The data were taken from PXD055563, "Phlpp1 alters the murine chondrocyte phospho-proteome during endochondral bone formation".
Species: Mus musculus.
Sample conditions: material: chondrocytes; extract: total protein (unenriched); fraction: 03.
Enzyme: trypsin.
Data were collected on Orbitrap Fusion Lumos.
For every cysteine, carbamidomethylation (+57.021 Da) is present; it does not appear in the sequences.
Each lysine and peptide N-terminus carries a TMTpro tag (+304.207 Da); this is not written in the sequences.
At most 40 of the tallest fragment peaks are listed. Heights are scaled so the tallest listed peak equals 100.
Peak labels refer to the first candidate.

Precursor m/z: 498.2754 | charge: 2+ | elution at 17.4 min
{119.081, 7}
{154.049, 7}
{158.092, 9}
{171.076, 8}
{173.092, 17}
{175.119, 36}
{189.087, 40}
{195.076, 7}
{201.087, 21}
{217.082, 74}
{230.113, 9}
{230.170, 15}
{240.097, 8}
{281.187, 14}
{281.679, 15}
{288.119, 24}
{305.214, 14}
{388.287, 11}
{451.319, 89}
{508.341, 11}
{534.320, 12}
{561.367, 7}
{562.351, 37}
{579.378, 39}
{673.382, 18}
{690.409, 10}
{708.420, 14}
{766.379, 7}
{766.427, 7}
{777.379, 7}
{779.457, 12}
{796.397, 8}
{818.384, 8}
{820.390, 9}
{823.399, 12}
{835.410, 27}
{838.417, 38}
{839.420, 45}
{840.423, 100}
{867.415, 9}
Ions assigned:
158.092	y1-NH3
175.119	y1
305.214	intact tag
534.320	b3
Candidate peptides:
1. TGATGER - 90%
Modifications: only the fixed ones
Molecular formula: C34[13C]7H71N11[15N]2O15
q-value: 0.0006
Measured neutral mass: 994.536 Da
Order not fixed by the main ion series: T1-A3, T4-E6